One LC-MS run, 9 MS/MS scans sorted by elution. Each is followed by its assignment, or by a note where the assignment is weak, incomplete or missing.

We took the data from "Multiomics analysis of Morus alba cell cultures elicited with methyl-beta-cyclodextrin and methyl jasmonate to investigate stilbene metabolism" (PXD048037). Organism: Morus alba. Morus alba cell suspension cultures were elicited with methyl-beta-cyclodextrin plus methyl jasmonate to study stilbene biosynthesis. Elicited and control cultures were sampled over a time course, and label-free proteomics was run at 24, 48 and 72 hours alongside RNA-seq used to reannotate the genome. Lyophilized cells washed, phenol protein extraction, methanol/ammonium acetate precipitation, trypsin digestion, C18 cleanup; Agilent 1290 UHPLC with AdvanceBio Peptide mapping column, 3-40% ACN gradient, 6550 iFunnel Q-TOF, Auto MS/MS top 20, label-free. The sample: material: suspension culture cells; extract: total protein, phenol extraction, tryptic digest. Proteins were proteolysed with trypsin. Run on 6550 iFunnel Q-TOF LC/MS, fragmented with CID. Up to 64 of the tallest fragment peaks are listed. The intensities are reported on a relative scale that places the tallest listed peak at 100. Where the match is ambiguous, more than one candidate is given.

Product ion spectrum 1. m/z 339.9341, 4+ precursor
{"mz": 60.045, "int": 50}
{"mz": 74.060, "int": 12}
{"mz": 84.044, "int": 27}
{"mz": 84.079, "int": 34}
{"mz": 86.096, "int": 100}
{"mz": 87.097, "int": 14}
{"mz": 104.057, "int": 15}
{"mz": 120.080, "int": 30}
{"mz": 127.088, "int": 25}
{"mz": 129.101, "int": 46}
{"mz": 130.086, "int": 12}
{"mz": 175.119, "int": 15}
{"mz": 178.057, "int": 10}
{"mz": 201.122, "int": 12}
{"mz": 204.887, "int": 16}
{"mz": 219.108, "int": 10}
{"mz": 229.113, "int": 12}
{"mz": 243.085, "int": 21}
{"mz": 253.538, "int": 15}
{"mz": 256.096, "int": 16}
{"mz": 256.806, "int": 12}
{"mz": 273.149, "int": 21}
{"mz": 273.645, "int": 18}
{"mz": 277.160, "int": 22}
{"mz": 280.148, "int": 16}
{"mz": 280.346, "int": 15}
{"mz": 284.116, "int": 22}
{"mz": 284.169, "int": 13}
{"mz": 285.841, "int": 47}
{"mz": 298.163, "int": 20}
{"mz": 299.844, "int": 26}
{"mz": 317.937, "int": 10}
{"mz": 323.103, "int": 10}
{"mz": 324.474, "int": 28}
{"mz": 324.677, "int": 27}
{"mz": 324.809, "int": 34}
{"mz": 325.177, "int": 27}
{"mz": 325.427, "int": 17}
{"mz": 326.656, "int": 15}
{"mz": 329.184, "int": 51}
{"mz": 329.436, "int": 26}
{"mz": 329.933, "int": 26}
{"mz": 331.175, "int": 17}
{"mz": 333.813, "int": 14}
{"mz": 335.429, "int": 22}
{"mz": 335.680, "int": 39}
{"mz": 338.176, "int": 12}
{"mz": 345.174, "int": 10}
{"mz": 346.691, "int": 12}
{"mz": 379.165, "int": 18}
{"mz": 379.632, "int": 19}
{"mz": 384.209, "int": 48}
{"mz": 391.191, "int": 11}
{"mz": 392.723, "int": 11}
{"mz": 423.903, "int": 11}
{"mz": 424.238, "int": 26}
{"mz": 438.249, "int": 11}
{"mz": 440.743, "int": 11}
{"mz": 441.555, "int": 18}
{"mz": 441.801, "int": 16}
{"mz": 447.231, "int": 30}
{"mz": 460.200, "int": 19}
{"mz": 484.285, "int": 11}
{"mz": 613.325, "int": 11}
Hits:
- SKEDLK[Carbamyl]EVTHK | good
Theoretical neutral mass: 1355.7045 Da
Protein match: Peptidyl-prolyl cis-trans isomerase (L484_022005, W9RP45)
Peak identities: immonium L/I at 86.096; a1 at 60.045; y6-NH3++ at 384.209; y1-H2O at 129.101; parent-NH3++++ at 335.680; immonium K-NH3 at 84.079; immonium E-H2O at 84.044; y7+++ at 299.844; parent-H2O++++ at 335.429; y5-H2O++ at 298.163; b4 at 460.200; y2 at 284.169; y1++ at 74.060; y1-NH3 at 130.086; y7-NH3++ at 440.743; y10+++ at 423.903; y5 at 613.325; y4 at 484.285; y6++ at 392.723; b3 at 345.174

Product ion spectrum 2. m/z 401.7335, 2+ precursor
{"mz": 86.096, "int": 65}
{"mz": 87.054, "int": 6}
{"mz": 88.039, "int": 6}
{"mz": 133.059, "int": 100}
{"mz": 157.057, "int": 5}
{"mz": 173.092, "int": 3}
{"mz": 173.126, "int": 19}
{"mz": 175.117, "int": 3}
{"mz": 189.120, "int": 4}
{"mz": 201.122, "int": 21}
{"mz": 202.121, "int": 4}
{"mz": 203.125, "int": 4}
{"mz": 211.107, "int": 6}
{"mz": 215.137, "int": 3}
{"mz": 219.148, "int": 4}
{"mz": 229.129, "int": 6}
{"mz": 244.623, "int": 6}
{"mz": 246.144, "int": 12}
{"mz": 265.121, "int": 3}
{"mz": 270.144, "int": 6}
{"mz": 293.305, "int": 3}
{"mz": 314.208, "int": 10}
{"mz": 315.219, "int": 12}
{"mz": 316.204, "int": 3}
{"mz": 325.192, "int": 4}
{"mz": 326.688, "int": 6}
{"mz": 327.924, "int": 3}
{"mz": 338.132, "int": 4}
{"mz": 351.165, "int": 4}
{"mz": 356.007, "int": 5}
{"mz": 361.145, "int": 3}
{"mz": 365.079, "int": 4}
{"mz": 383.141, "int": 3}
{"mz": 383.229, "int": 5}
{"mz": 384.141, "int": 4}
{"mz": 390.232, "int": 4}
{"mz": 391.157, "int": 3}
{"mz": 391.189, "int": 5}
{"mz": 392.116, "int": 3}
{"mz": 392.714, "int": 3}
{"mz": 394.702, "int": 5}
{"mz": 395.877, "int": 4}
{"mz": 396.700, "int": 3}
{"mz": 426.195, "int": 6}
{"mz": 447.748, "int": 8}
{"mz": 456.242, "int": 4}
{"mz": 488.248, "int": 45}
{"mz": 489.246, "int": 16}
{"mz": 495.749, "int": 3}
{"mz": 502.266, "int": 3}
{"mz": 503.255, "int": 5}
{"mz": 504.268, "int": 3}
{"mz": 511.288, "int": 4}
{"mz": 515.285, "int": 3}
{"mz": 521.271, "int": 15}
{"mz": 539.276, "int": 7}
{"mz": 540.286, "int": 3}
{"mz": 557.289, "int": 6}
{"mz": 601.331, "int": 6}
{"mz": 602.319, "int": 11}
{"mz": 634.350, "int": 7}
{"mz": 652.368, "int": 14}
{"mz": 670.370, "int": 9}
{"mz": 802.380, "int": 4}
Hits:
- SLIPSER selected as M+1 | speculative
- SLLPSER selected as M+1 | speculative
- SIIPSER selected as M+1 | speculative
The sequence fits with Ile and with Leu.
Peak identities (top candidate): immonium L/I at 86.096; y4 at 488.248; b2 at 201.122; a2 at 173.126; b3 at 314.208; y4++ at 244.623; y5 at 601.331; y3 at 391.189; y1 at 175.117; parent-NH3++ at 392.714

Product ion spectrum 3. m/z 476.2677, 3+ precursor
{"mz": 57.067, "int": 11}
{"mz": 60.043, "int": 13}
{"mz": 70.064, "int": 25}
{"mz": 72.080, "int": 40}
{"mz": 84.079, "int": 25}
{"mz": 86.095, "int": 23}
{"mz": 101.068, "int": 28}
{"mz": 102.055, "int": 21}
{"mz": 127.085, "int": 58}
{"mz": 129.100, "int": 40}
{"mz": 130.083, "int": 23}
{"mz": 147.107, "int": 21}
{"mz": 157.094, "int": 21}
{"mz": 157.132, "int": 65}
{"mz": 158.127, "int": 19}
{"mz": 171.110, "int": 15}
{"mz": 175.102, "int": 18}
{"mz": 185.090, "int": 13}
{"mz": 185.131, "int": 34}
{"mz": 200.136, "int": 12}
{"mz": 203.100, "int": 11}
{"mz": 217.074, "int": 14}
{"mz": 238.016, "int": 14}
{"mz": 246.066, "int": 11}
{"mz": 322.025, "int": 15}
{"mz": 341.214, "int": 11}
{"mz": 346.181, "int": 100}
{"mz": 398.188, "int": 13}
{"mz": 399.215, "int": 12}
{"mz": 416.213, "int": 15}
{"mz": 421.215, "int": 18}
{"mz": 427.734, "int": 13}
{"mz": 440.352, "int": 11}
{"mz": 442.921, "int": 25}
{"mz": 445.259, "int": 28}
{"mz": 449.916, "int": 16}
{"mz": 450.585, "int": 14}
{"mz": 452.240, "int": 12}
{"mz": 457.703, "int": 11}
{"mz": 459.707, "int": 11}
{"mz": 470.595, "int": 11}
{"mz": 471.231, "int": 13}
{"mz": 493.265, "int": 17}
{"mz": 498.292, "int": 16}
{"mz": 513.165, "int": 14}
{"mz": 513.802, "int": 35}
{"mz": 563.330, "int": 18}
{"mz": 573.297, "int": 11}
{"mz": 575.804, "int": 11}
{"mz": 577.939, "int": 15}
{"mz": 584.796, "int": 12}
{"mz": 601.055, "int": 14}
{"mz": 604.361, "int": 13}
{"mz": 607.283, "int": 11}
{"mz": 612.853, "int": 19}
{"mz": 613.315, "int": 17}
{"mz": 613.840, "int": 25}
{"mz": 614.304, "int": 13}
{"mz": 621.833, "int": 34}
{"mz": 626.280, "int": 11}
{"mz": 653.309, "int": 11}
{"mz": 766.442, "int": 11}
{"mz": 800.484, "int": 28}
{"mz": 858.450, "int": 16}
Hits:
- AIGVEVNK[Carbamyl]QVGNR | good
Theoretical neutral mass: 1425.7688 Da
Protein match: 60S ribosomal protein L21-2 (L484_007317, W9RQ16)
Peak identities: y3 at 346.181; a2 at 157.132; immonium V at 72.080; y11++ at 621.833; b2 at 185.131; y4 at 445.259; immonium L/I at 86.095; immonium E at 102.055; y7-NH3++ at 421.215; y11-NH3++ at 613.315; y7 at 858.450; b8++ at 427.734; y10-NH3++ at 584.796; parent-NH3+++ at 470.595; b4 at 341.214

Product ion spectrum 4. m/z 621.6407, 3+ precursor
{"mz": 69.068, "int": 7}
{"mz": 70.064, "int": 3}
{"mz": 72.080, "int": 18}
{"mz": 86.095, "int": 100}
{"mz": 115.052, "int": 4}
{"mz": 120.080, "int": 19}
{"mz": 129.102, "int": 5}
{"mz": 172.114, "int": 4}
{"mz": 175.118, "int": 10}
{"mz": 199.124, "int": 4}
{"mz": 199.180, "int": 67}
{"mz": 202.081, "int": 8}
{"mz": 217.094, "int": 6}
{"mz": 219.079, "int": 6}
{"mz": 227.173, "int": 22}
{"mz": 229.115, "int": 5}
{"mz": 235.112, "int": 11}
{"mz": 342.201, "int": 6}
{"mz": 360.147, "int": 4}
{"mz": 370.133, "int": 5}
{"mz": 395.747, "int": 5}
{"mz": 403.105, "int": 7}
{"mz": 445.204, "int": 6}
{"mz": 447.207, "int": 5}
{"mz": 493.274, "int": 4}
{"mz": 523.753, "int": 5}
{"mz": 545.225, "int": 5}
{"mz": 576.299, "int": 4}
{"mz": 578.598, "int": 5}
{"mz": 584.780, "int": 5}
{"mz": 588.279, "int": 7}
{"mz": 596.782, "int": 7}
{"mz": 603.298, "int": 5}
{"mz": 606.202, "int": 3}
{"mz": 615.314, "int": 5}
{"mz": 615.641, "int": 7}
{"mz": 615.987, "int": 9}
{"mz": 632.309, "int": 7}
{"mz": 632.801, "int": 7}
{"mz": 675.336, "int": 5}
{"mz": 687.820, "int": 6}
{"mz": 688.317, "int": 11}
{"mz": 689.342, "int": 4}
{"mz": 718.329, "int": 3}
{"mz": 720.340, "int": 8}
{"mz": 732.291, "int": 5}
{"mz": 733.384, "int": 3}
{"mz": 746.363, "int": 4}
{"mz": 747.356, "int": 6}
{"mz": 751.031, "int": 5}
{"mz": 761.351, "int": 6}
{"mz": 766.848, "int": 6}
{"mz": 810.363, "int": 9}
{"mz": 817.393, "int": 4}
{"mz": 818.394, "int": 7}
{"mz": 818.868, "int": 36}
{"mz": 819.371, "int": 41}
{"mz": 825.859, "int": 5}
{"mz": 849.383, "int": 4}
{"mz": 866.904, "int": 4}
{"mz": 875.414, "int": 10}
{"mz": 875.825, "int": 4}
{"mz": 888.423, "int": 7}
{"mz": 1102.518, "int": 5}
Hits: no confident match

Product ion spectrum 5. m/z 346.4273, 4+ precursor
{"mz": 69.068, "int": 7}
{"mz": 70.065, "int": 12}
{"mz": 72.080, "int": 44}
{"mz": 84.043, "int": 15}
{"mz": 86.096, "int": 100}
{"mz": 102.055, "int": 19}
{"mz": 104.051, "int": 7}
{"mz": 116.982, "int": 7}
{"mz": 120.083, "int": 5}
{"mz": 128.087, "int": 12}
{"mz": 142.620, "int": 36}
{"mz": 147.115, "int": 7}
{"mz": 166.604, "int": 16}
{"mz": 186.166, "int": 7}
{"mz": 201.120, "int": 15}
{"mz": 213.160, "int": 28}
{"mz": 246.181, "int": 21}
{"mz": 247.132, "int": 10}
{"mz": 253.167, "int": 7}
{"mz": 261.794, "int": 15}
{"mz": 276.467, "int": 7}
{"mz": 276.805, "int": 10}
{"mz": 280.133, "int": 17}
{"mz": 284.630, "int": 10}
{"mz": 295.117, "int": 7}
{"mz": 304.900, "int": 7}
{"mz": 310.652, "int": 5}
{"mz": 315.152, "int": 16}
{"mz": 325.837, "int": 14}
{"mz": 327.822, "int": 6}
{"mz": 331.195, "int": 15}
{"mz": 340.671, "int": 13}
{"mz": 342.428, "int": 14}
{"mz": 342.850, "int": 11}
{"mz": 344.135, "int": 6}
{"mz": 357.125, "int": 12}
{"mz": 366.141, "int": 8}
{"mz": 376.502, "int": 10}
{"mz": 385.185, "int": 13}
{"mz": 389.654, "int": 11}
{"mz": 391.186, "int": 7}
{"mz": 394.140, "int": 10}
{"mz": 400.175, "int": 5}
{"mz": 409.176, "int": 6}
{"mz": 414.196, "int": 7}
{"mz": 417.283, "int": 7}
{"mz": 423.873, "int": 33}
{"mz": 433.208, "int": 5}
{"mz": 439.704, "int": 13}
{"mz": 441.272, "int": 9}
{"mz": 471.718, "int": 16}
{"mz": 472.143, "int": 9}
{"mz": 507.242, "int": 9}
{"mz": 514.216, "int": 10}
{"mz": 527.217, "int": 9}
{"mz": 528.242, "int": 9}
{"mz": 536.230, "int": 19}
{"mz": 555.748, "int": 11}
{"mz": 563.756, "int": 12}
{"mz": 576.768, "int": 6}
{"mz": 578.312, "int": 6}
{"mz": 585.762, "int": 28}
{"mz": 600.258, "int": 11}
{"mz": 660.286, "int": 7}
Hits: no confident match

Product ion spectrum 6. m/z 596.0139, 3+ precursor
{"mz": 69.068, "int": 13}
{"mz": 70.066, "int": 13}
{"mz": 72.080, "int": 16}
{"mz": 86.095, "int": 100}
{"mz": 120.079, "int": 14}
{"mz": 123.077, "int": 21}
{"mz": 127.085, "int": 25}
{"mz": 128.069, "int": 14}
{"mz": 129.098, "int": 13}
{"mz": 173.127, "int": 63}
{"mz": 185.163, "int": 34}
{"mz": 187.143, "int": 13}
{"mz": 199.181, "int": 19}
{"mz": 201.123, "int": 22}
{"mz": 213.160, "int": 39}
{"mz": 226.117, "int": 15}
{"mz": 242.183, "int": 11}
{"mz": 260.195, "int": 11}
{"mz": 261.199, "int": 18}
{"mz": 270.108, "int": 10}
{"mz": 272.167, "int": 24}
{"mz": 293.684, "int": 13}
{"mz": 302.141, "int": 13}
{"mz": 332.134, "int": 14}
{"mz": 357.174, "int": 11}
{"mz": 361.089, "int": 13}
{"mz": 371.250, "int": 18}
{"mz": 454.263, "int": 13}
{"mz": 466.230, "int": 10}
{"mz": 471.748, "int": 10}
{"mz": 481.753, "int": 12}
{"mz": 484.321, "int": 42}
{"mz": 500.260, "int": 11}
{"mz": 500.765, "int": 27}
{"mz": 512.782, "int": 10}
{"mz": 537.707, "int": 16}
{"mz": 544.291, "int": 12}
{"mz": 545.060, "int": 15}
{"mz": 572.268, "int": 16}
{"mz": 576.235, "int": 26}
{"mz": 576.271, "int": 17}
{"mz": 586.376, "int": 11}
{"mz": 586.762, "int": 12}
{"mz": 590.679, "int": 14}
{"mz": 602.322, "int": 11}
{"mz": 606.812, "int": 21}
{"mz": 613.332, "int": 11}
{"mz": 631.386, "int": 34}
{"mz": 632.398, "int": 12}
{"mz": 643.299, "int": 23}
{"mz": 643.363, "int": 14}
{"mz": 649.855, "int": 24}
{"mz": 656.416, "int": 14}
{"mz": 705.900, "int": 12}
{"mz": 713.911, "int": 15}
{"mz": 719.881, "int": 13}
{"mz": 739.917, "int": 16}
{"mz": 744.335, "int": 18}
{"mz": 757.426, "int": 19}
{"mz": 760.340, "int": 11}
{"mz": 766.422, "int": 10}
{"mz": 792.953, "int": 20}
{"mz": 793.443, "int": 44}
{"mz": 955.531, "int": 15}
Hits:
- VLETTVK[Carbamyl]GGNLFIVPR | tentative
Peak identities: immonium L/I at 86.095; y4 at 484.321; b2 at 213.160; y5 at 631.386; a2 at 185.163; y2 at 272.167; immonium V at 72.080; y9-NH3 at 955.531; y13-H2O++ at 713.911; immonium F at 120.079; b6 at 643.363; immonium P at 70.066; b5 at 544.291; b10-H2O++ at 512.782

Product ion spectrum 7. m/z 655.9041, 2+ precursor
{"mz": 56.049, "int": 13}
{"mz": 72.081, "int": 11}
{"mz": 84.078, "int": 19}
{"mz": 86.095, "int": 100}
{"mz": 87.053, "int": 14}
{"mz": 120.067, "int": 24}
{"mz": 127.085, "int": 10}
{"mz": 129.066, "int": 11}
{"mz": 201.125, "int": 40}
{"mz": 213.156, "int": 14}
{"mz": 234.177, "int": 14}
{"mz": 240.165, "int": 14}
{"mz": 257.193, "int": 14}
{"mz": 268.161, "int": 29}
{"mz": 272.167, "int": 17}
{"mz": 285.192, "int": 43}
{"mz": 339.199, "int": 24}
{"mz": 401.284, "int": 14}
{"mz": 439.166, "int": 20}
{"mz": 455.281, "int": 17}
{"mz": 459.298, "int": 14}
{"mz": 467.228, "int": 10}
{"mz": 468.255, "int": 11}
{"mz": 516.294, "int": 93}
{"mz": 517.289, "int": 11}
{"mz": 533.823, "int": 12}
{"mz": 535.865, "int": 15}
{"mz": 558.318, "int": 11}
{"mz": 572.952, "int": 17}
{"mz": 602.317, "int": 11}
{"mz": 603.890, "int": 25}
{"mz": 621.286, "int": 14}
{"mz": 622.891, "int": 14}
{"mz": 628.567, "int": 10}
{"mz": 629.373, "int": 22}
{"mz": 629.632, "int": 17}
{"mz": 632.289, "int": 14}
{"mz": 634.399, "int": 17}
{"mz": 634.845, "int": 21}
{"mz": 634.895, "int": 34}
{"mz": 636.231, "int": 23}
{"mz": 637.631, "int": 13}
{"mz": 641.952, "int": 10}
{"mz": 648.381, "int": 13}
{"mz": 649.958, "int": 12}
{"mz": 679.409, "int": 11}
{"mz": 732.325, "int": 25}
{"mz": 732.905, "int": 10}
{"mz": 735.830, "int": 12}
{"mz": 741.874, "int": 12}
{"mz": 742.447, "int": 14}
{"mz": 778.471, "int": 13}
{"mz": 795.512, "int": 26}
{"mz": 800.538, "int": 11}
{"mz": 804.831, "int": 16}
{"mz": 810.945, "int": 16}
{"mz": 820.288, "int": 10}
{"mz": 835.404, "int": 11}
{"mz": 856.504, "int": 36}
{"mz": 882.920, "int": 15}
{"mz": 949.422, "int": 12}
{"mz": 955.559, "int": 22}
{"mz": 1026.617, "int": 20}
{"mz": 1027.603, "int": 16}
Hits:
- K[Carbamyl]LAVNLIPFPR | good
Theoretical neutral mass: 1309.7870 Da
Peak identities: immonium L/I at 86.095; y4 at 516.294; b2 at 285.192; y7 at 856.504; b2-NH3 at 268.161; b7 at 795.512; b3-NH3 at 339.199; y8 at 955.559; y5 at 629.373; y9 at 1026.617; y2 at 272.167; a2 at 257.193; y6 at 742.447; b7-NH3 at 778.471; immonium V at 72.081

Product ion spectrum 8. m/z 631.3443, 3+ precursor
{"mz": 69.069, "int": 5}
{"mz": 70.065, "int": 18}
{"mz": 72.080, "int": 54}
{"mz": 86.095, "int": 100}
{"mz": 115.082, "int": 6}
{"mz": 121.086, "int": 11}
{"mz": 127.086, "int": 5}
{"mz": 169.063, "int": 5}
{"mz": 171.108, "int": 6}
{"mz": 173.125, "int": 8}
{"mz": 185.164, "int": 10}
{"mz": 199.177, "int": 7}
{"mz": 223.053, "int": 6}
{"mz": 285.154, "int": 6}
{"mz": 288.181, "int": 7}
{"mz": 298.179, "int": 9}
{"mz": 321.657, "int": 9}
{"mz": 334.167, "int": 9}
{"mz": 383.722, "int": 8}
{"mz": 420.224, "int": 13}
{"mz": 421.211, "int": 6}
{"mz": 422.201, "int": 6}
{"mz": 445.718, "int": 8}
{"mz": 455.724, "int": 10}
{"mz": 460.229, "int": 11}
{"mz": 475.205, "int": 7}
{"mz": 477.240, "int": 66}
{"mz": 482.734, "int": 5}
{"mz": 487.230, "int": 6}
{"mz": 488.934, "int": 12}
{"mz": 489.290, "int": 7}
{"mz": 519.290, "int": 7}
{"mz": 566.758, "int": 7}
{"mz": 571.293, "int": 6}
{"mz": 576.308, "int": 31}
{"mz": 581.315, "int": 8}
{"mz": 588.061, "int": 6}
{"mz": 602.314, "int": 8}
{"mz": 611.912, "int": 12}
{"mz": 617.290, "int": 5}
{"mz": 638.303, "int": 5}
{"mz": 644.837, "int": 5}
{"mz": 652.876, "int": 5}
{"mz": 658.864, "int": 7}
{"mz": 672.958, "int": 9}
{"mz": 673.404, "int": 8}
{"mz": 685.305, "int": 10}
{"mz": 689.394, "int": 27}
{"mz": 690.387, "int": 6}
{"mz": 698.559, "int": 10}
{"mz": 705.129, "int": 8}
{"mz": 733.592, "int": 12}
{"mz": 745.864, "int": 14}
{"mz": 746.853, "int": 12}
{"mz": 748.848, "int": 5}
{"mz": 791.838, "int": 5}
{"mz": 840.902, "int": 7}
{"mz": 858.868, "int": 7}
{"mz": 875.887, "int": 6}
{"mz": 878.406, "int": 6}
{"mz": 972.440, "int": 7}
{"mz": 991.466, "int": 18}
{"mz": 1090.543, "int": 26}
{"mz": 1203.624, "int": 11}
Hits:
- LSFK[Carbamyl]DLDEVILVGGSTR | speculative
- [Carbamyl]-LSFKDLDEVILVGGSTR | speculative
The doubt is over which residue is modified.
Peak identities (top candidate): immonium L/I at 86.095; y5 at 477.240; immonium V at 72.080; y6 at 576.308; y7 at 689.394; b9 at 1090.543; b8 at 991.466; y4 at 420.224; b10 at 1203.624; b10++ at 602.314; b11++ at 658.864; b4 at 519.290; b8-H2O++ at 487.230; b5-NH3 at 617.290

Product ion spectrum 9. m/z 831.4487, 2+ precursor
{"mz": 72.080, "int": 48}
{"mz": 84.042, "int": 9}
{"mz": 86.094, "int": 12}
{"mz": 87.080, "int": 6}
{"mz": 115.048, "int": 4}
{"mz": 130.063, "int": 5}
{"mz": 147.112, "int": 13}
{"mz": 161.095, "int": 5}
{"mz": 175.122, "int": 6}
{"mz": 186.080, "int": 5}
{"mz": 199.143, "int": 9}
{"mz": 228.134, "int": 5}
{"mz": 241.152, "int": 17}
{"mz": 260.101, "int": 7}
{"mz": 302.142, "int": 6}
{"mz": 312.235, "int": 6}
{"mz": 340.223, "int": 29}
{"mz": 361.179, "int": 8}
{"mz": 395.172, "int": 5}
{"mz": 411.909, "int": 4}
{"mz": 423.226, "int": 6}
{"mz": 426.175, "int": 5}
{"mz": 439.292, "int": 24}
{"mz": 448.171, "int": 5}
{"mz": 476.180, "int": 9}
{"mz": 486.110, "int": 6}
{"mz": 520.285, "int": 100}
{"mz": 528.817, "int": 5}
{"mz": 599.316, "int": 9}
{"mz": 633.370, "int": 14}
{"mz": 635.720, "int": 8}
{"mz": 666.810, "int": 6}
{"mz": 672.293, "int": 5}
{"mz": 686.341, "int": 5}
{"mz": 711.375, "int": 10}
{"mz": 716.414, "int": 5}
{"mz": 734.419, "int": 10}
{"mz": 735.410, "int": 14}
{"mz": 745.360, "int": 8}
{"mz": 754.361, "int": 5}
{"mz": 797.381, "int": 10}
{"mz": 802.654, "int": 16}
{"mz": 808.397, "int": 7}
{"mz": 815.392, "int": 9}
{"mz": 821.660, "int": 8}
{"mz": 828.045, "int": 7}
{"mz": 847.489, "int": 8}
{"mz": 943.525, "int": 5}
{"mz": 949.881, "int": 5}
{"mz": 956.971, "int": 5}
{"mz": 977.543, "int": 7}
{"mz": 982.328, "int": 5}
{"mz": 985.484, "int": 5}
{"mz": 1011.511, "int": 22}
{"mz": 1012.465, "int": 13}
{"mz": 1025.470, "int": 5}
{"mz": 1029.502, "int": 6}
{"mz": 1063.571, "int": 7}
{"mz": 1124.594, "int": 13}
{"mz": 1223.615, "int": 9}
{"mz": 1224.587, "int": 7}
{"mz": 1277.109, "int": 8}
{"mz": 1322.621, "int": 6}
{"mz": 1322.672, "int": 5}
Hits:
- [Formyl]-VLVVC[Carbamidomethyl]SELTIPTFR | good
Theoretical neutral mass: 1660.8858 Da
Peak identities: y4 at 520.285; immonium V at 72.080; b3 at 340.223; b4 at 439.292; b9-H2O at 1011.511; b2 at 241.152; y5 at 633.370; b10-H2O at 1124.594; immonium L/I at 86.094; y6 at 734.419; y12++ at 711.375; b7-H2O at 797.381; internal VV at 199.143; internal VC[Carbamidomethyl]SE at 476.180; b5 at 599.316; b7 at 815.392; y10 at 1223.615; y7 at 847.489; y9 at 1063.571; y1 at 175.122; y11 at 1322.672; b6 at 686.341; y6-H2O at 716.414